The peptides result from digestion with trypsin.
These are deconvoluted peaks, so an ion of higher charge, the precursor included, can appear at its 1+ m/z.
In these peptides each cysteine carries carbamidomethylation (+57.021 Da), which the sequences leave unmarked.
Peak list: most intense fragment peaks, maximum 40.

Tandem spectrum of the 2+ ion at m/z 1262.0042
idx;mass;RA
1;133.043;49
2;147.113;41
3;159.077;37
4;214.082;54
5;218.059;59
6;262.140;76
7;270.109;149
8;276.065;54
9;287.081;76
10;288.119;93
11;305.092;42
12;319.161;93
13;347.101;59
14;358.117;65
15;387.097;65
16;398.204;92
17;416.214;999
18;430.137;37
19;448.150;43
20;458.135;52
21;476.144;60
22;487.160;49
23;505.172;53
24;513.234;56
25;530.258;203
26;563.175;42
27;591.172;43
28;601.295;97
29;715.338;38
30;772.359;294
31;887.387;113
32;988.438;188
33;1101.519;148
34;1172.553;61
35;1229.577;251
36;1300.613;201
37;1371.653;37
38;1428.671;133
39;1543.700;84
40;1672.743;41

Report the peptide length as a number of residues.
26 amino acid residues.

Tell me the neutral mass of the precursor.
2521.994 Da, where the mass equals 2 times (m/z − 1.00728).

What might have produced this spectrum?
GCSAECDAEDGAAGALTDGNANPGDK
P(correct): 0.99

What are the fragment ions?
133.043: C(cam) immonium; 147.113: y1; 159.077: int(SA); 218.059: b2; 262.140: y2; 270.109: int(PGD); 276.065: int(CD); 287.081: b3-18; 288.119: int(SAE); 305.092: b3; 319.161: y3; 347.101: int(CDA); 358.117: b4-18; 398.204: y4-18; 416.214: y4; 448.150: int(CSAE); 476.144: int(AECD); 487.160: b5-18; 505.172: b5; 513.234: y5-17; 530.258: y5; 601.295: y6; 715.338: y7; 772.359: y8; 887.387: y9; 988.438: y10; 1101.519: y11; 1172.553: y12; 1229.577: y13; 1300.613: y14; 1371.653: y15; 1428.671: y16; 1543.700: y17; 1672.743: y18

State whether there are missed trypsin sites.
None were missed.